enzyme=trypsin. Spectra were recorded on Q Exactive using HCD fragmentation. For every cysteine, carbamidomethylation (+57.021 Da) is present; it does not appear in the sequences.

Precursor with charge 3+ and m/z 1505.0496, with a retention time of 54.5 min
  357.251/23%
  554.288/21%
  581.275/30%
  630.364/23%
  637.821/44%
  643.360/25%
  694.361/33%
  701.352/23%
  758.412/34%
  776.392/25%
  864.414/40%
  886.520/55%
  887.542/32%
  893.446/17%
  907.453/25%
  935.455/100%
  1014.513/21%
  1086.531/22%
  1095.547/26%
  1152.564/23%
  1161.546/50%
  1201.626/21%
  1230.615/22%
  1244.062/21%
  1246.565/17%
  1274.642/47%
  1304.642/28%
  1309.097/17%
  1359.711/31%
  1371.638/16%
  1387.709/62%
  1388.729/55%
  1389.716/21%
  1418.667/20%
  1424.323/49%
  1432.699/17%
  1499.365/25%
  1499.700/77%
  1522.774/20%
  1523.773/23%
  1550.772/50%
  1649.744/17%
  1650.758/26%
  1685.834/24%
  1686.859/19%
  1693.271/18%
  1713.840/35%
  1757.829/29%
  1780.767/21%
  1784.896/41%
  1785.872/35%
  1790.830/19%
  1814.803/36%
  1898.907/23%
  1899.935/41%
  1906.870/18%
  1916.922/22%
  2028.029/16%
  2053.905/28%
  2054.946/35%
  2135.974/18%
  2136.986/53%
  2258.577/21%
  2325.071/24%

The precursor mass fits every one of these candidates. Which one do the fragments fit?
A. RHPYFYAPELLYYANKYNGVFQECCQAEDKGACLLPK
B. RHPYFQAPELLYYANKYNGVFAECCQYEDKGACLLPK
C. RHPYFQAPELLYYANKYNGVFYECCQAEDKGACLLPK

RHPYFYAPELLYYANKYNGVFQECCQAEDKGACLLPK, candidate A. b and y ions matched in the spectrum: 27 for A, 8 for B and 11 for C.

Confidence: almost certain, 99%
Marked peaks:
* 935.46 = b7
* 1499.70 = precursor-NH3^3+ M+1
* 1387.71 = b11
* 886.52 = y8
* 1550.77 = b12
* 1161.55 = b9
* 1274.64 = b10
* 637.82 = b10^2+
* 1784.90 = b14
* 864.41 = b6
* 1713.84 = b13
* 758.41 = y7
* 694.36 = b11^2+
* 581.28 = b9^2+
* 2053.91 = y17
* 1650.76 = y14 M+1
* 1095.55 = b17^2+
* 1499.37 = precursor-NH3^3+
* 907.45 = a7
* 630.36 = y5
* 1152.56 = b18^2+
* 357.25 = y3
* 1898.91 = b15
* 701.35 = b5
* 1086.53 = b17-H2O^2+
* 1230.62 = b20^2+
* 554.29 = b4
* 1244.06 = y21^2+
* 1201.63 = y11
* 2135.97 = y18-NH3
* 1906.87 = y16
* 1649.74 = y14
* 1432.70 = b23^2+